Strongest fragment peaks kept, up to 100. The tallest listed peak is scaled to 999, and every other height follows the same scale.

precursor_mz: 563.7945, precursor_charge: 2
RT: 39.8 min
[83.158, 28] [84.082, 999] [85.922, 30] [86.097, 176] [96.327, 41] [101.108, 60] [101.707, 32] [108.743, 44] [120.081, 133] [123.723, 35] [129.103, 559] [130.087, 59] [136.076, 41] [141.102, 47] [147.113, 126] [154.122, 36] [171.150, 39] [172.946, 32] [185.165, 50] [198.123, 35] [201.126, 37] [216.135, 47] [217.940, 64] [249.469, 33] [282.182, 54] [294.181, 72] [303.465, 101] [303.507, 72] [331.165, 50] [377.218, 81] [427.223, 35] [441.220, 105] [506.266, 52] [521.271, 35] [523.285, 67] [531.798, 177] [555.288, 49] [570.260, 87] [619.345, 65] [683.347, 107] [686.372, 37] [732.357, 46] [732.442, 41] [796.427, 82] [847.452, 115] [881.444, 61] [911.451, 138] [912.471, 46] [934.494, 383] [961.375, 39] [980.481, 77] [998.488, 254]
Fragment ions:
  84.082 imm. K-NH3
  86.097 imm. L/I
  101.108 a_1
  120.081 imm. F
  129.103 y_1-H2O
  130.087 y_1-NH3
  147.113 y_1
  198.123 b_2-H2O
  216.135 b_2
  294.181 y_2
  331.165 b_3
  377.218 y_3-CH4SO
  427.223 b_4-NH3
  441.220 y_3
  506.266 y_4-CH4SO
  531.798 p-CH4SO 2+
  555.288 p-NH3 2+
  570.260 y_4
  619.345 y_5-CH4SO
  683.347 y_5
  686.372 b_6
  796.427 y_6
  847.452 y_7-CH4SO
  911.451 y_7
  934.494 y_8-CH4SO
  980.481 b_8
  998.488 y_8
Possible sequences: {"KSDLLEM(ox)FK": 0.99}
Mods: oxidation on M7
Formula: C50H83N11O16S
Calculated monoisotopic mass: 1125.5740 Da
Mass error: +0.4 ppm
Explained intensity: 78%
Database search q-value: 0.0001
Protein's organism: Drosophila melanogaster
Residues the ladder does not order: none

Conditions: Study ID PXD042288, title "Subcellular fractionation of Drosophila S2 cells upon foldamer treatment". Sample organism: Drosophila melanogaster. The sample: material: cultured cells; medium: Schneider's Drosophila medium; time: 48 h. Proteolytic enzyme: trypsin. The spectra come from Q Exactive HF, and fragmentation was by HCD.